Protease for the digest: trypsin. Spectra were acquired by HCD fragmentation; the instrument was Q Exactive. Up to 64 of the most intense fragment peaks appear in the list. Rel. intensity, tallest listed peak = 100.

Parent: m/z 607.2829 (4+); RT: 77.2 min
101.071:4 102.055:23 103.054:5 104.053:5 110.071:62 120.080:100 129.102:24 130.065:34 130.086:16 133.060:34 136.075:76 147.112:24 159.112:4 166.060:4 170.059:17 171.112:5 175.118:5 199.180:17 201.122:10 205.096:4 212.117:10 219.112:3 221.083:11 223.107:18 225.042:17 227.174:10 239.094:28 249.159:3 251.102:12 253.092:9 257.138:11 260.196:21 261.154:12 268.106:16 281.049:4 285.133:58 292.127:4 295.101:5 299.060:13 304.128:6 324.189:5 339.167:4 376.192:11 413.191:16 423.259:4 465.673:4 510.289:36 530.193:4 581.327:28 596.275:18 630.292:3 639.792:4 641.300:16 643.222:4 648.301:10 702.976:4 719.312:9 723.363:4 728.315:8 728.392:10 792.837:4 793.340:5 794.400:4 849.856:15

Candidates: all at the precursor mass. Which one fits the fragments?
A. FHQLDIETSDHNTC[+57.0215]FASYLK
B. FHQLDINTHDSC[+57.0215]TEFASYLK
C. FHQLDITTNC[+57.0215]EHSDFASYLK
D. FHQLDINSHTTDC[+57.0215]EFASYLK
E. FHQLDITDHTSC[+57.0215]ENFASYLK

FHQLDITDHTSC[+57.0215]ENFASYLK (E). b and y ions with a match: 11 for A, 10 for B, 10 for C, 10 for D and 13 for E.

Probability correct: 0.99
Interpreted peaks:
Q immonium: 101.071
E immonium: 102.055
H immonium: 110.071
F immonium: 120.080
y1-H2O: 129.102
y1-NH3: 130.086
Y immonium: 136.075
y1: 147.112
internal-FA: 219.112
internal-SY-CO: 223.107
internal-SY: 251.102
internal-DH: 253.092
a2: 257.138
y2: 260.196
b2: 285.133
b3: 413.191
y3: 423.259
y4: 510.289
y5: 581.327
b10-NH3 2+: 596.275
b11-NH3 2+: 639.792
b5: 641.300
b11 2+: 648.301
b12-H2O 2+: 719.312
b12 2+: 728.315
y6: 728.392
b13 2+: 792.837
b13 2+ M+1: 793.340
b14 2+: 849.856